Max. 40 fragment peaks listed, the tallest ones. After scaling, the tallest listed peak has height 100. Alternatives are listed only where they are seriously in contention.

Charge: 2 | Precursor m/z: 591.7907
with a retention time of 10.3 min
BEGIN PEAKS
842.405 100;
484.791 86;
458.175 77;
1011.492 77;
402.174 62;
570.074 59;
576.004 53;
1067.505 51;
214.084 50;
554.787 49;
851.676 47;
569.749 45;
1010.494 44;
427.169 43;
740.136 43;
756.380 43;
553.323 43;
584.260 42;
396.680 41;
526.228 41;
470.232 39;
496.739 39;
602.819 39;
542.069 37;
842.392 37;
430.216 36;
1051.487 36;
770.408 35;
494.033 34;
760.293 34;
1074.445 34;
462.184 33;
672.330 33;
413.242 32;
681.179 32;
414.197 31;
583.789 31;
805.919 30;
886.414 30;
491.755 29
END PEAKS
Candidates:
1. GLDGAKGDAGPAGP | fairly confident, 90%
Chemical formula: C49H79N15O19
Calculated monoisotopic mass: 1181.5677 Da
Intensity explained: 19%
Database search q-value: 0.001
Neutral mass: 1181.567 Da
Residues the ladder does not order: G1-A5, K6-G7, D8-G10
Annotated peaks: 414.197 b5+, 470.232 b11++, 496.739 b12-H2O++, 584.260 y7+, 842.405 b10+, 1010.494 b12+, 1067.505 b13+

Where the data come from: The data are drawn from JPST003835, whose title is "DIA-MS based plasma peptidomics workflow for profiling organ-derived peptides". Organism: Mus musculus. Sample conditions: material: plasma; extract: endogenous peptide extract. No enzymatic digestion preceded the measurement of these peptides. Spectra from timsTOF HT.